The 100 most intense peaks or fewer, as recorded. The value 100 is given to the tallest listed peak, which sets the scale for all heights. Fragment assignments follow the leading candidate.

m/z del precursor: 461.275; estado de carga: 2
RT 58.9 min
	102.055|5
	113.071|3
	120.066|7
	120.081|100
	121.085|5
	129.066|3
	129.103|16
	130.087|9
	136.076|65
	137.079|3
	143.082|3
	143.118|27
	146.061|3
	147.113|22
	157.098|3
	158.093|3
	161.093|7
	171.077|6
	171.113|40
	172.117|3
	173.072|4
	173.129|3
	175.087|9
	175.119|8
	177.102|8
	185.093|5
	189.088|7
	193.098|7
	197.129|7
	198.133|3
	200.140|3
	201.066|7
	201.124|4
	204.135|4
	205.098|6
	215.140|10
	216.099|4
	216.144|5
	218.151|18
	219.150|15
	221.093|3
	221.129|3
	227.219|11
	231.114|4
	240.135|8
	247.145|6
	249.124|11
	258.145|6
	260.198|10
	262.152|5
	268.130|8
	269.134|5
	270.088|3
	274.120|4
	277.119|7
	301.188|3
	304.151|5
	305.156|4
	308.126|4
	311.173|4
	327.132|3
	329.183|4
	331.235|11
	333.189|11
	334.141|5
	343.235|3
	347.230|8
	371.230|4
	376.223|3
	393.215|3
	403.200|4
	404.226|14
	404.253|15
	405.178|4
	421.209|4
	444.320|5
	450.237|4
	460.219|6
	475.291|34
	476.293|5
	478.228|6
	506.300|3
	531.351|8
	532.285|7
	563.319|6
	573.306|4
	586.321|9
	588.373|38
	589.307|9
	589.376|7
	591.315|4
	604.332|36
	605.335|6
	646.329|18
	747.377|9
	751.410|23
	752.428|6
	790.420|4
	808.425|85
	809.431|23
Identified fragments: 147.113 -> y1 | 218.151 -> y2 | 331.235 -> y3 | 444.320 -> y4 | 531.351 -> y5 | 588.373 -> y6 | 376.223 -> y7(2+) | 171.113 -> b2 | 478.228 -> b5 | 591.315 -> b6 | 129.103 -> y1-H2O | 130.087 -> y1-NH3 | 200.140 -> y2-H2O | 201.124 -> y2-NH3 | 573.306 -> b6-H2O | 143.118 -> a2 | 450.237 -> a5 | 563.319 -> a6 | 240.135 -> int GSL-H2O | 258.145 -> int GSL | 308.126 -> int YGS | 371.230 -> int GSLI | 421.209 -> int YGSL | 136.076 -> imm(Y) | 137.079 -> imm(Y) 13C | 172.117 -> b2 13C | 589.376 -> y6 13C
Assignment: LGYGSLIAK
ID confidence: high
Next best: none
PTMs: none; Monoisotopic mass: 920.5331 Da; Cleavages seen: 7 of 8; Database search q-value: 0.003; Precursor neutral mass: 920.535 Da; Residues the ladder does not order: L1-G2

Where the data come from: Sample source (organism): Danio rerio. Proteolytic enzyme: trypsin. Fragmented using HCD.